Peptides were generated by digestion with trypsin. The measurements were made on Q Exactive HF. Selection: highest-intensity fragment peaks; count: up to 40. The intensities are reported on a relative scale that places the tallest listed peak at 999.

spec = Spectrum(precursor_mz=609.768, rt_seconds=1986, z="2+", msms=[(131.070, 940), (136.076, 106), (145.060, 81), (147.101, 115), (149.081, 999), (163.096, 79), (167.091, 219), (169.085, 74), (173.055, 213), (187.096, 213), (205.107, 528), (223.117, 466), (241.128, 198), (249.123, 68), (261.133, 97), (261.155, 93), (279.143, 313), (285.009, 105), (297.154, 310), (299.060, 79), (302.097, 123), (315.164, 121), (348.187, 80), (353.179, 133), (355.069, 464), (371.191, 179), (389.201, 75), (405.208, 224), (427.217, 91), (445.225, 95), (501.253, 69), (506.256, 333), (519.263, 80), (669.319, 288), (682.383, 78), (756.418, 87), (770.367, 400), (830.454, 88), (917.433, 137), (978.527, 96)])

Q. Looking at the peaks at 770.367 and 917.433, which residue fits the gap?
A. A gap of 147.066 fits phenylalanine (F), residue mass 147.068.

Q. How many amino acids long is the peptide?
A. Its length is 12 residues.

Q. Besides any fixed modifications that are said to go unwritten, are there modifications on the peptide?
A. Nope.

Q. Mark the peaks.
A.
261.16: y3 +GGK
348.19: y4 +S
405.21: y5 +G
506.26: y6 +T
669.32: y7 +Y
770.37: y8 +T
917.43: y9 +F
173.06: b2 +GD
302.10: b3 +E
145.06: a2
136.08: imm(Y)

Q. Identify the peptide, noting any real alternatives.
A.
* GDEFTYTGSGGK (99%)

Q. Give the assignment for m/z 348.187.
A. For m/z 348.187, the assignment is y4: the last 4 residues (SGGK), charge 1+.

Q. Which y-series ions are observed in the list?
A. y3, y4, y5, y6, y7, y8 and y9.